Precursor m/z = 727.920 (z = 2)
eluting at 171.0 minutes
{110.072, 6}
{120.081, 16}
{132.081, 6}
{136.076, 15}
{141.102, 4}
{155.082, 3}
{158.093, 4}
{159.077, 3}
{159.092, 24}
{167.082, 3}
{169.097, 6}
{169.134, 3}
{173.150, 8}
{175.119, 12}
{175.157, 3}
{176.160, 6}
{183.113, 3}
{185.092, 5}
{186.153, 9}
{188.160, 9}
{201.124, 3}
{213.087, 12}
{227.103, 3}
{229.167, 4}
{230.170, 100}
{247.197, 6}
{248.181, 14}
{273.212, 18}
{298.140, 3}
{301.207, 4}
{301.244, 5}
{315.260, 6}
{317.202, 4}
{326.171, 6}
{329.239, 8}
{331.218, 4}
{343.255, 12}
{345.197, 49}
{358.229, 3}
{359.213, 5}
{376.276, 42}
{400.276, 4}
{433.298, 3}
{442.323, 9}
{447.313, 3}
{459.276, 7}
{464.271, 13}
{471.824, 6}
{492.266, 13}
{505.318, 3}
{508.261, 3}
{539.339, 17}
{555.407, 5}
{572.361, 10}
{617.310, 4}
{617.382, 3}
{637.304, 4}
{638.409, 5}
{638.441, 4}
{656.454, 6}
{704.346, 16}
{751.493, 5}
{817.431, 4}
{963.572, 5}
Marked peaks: 376.276 y1 | 539.339 y2 | 638.409 y3 | 751.493 y4 | 963.572 y6 | 345.197 b1 | 492.266 b2 | 704.346 b4 | 817.431 b5 | 317.202 a1 | 464.271 a2 | 326.171 int(PDL) | 120.081 immonium F | 136.076 immonium Y | 230.170 intact tag
Shortlist:
- (tmt)-DFPDLVYK(tmt)	0.99
PTMs: a TMT 6/10/11-plex tag on the N-terminus and a TMT 6/10/11-plex tag on K8; Source protein: Protein translocase subunit SecA (secA, Q4G377); Location: 400-407; Taxon: Emiliania huxleyi; Observed mass: 1453.825 Da

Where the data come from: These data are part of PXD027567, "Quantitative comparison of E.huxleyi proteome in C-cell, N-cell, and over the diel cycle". This one is from Emiliania huxleyi. Proteins were cut into peptides with trypsin. Fragment spectra were generated by HCD and measured on Q Exactive HF.